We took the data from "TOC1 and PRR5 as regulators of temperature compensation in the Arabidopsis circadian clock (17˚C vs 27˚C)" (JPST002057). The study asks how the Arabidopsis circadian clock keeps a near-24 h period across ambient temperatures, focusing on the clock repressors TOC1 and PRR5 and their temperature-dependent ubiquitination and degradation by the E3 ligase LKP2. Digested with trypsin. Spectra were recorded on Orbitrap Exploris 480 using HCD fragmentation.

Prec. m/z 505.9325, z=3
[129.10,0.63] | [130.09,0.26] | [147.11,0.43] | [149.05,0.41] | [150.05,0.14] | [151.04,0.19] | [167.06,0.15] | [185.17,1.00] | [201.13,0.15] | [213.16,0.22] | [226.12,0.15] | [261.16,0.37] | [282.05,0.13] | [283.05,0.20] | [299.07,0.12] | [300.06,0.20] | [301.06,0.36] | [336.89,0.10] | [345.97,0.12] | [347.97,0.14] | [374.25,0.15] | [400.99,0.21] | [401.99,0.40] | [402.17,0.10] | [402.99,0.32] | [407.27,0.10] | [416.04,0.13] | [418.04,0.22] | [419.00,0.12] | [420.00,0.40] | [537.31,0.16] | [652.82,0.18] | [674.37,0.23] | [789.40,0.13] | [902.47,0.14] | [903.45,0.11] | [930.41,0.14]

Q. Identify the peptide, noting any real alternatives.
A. VLGTNELDHYLNK
Conf.: very strong, 99%
Could also be: -

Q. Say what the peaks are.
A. 147.11 (y1), 261.16 (y2), 374.25 (y3), 537.31 (y4), 674.37 (y5), 789.40 (y6), 902.47 (y7), 213.16 (b2), 129.10 (y1-H2O), 130.09 (y1-NH3), 185.17 (a2), 402.17 (internal GTNE)

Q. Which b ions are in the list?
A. b2.

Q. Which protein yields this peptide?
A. Casein kinase II subunit alpha-3 (CKA3, O64817), residues 243 to 255 (shared; other genes: 1).

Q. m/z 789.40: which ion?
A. mz=789.40; ion=y6; description=the last 6 residues (DHYLNK), charge 1+